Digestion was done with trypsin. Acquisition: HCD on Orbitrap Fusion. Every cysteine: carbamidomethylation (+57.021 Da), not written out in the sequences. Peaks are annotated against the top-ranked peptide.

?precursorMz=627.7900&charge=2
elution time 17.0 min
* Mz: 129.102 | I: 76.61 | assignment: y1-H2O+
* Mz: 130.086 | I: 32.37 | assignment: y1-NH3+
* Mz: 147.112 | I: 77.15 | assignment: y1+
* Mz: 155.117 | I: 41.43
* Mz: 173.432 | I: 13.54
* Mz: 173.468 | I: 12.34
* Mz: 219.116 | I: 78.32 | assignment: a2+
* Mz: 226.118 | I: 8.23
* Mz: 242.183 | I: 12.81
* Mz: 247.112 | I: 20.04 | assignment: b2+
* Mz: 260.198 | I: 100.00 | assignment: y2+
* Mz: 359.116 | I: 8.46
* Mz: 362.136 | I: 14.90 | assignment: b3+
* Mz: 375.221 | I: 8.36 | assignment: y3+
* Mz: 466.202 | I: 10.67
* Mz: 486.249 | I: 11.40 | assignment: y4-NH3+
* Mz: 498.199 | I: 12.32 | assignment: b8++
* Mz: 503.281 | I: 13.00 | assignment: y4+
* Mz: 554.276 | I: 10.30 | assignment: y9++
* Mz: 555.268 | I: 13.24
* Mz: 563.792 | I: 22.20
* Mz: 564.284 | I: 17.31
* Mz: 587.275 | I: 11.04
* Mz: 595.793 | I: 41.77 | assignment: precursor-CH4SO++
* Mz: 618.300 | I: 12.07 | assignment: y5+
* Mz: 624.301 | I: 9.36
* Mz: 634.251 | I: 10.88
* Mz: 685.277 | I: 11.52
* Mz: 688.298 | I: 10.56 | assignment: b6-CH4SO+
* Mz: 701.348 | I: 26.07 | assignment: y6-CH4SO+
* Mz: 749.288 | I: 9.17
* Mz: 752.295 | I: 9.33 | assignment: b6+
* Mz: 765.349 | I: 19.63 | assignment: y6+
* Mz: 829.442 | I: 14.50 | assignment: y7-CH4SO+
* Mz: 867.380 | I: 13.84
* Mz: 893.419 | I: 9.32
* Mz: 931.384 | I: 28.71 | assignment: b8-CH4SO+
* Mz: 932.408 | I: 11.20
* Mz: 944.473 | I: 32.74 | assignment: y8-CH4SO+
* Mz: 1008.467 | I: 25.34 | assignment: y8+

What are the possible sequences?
{"M(ox)VDKM(ox)DQDLK": 0.99}

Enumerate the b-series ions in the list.
b2, b3, b6 and b8.